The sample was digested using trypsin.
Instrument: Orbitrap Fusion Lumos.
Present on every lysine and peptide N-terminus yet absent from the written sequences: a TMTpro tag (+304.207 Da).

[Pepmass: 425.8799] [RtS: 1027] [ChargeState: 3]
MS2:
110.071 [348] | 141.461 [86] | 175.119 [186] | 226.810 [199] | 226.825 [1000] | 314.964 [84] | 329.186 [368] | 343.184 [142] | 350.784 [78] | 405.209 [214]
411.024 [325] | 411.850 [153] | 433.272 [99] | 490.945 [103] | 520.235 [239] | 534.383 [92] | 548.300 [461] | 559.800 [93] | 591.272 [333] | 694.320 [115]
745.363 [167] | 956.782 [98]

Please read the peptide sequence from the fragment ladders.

The 3+ precursor at m/z 425.8799 corresponds to a neutral mass of 1274.618 Da.

The y ladder begins at 19.018 (water plus a proton) and is read from the C-terminus:
y1 175.119: +156.101 = R
y3 405.209: +230.090 = a mass that would fit E + T, or M + V
y4 520.235: +115.026 = D
y5 591.272: +71.037 = A
Gap from the last y ion to MH+: 684.35 = unidentified residues

Series: b; read from: N-terminus; start: a proton (1.007):
b1 433.272: +432.265 = Q with the terminal +304.21
b2 548.300: +115.028 = D

The complement of y 591.272 lies 137.06 from b 548.300: H

That gives QDHAD[gap 230.090]R; these steps do not settle the rest.

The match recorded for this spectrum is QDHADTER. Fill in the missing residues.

230.090 Da is TE, whose residues add up to 230.090.
Peptide mass: 1274.618 Da (calculated).

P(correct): 0.99
Matched peaks:
175.12	y1
405.21	y3
520.24	y4
591.27	y5
433.27	b1
548.30	b2
343.18	b3^2
110.07	imm(H)